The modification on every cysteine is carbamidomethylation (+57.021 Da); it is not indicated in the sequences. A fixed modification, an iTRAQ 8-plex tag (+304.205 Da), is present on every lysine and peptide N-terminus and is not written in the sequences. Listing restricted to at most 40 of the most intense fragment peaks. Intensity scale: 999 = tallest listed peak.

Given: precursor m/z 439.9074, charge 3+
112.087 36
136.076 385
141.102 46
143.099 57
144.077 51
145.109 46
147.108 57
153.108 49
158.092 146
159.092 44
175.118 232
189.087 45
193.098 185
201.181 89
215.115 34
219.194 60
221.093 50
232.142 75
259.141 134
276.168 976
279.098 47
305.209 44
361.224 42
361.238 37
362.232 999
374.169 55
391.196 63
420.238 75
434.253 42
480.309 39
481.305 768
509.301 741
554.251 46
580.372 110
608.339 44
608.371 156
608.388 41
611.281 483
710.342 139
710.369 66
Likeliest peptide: GFVVGYDTR [confident, 99%]
Modifications: only the fixed ones; Calculated mass: 1316.7032 Da; Share of listed intensity explained: 85%; Bond coverage: 8 of 8; From protein: Phosphoglucomutase 2 like 1 (PGM2L1, A0ABI7YCV8); Protein positions: 145-153
Annotated peaks: 175.118 is y1+; 276.168 is y2+; 391.196 is y3+; 554.251 is y4+; 611.281 is y5+; 710.342 is y6+; 362.232 is b1+; 509.301 is b2+; 608.371 is b3+; 158.092 is y1-NH3+; 259.141 is y2-NH3+; 374.169 is y3-NH3+; 481.305 is a2+; 580.372 is a3+; 193.098 is int(GY-CO); 221.093 is int(GY); 279.098 is int(YD); 112.087 is immonium R-NH3; 136.076 is immonium Y; 305.209 is intact tag

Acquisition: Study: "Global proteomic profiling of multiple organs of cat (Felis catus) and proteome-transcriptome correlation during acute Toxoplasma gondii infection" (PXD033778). Sample source (organism): Felis catus. Sample details: time: 7 days post-infection. Proteolytic enzyme: trypsin. The instrument was TripleTOF 5600.